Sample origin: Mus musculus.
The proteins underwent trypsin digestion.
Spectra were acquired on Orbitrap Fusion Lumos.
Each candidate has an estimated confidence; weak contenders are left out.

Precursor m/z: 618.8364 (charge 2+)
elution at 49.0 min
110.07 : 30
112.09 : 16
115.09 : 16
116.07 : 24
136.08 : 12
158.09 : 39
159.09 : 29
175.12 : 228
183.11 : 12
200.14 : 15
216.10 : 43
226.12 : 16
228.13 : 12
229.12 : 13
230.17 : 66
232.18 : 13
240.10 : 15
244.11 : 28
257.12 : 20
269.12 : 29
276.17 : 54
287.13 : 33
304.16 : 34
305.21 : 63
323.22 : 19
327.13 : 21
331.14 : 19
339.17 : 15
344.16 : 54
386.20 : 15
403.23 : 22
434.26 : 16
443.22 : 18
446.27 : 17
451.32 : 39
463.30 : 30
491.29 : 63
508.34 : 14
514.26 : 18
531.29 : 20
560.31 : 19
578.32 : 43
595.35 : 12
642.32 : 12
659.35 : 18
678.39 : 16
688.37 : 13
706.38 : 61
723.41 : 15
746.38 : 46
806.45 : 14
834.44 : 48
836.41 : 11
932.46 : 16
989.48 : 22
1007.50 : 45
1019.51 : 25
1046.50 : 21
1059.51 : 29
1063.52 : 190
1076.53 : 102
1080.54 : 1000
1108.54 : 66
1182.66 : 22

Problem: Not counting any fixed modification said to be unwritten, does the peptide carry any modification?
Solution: Yes, this peptide has a TMTpro tag on the N-terminus.

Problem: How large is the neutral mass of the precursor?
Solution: By the relation M = (m/z − 1.00728) × 2, M is 1235.658 Da.

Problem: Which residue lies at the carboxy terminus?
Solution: The residue is arginine (R).

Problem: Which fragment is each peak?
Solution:
mz,ion
112.09,Imm-R-NH3
158.09,y1-NH3
159.09,Imm-W
175.12,y1
287.13,y2-NH3
304.16,y2
305.21,cleaved tag
344.16,internal SQQ
386.20,y3-NH3
403.23,y3
443.22,internal SQQV
463.30,a1
491.29,b1
514.26,y4-NH3
531.29,y4
560.31,b2-H2O
578.32,b2
642.32,y5-NH3
659.35,y5
678.39,a3
688.37,b3-H2O
706.38,b3
746.38,y6
806.45,a4
834.44,b4

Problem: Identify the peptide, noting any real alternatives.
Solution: (+304.21)-WSQQVER
Est. probability: 99%

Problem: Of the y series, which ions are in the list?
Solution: y1, y2, y3, y4, y5 and y6.